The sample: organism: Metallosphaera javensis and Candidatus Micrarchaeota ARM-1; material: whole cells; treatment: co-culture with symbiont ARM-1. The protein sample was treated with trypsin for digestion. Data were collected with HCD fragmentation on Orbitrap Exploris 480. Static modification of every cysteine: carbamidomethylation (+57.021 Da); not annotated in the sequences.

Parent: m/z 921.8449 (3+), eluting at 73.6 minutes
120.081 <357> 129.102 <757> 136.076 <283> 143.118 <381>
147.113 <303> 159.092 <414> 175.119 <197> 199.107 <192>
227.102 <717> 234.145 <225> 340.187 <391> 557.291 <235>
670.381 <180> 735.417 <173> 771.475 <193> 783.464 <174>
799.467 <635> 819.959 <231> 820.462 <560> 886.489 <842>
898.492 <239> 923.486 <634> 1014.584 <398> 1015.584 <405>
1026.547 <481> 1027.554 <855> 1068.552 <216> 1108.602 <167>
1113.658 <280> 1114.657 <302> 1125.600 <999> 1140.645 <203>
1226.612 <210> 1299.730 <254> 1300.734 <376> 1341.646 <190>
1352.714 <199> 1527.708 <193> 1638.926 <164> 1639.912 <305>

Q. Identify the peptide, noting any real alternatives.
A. EGEKILIDAGVPEIWVKPLLEEASK
Match probability: 98%

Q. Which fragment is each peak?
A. 147.113 y1, 234.145 y2, 886.489 y8, 1014.584 y9, 1113.658 y10, 1299.730 y11, 1638.926 y14, 819.959 y14^2, 557.291 b5, 670.381 b6, 783.464 b7, 898.492 b8, 1026.547 b10, 129.102 y1-H2O, 1108.602 b11-NH3, 340.187 int(PEI), 159.092 imm. W, 1015.584 y9 13C, 1114.657 y10 13C, 1300.734 y11 13C
Apparently also in the isolation window: IREVTSIPMIVDADTGFGEAINVYR (3+, m/z 922.81): 175.119 y1, 735.417 y6, 799.467 b7, 1068.552 y9, 1140.645 b10, 1226.612 y11, 1341.646 y12, 1527.708 y14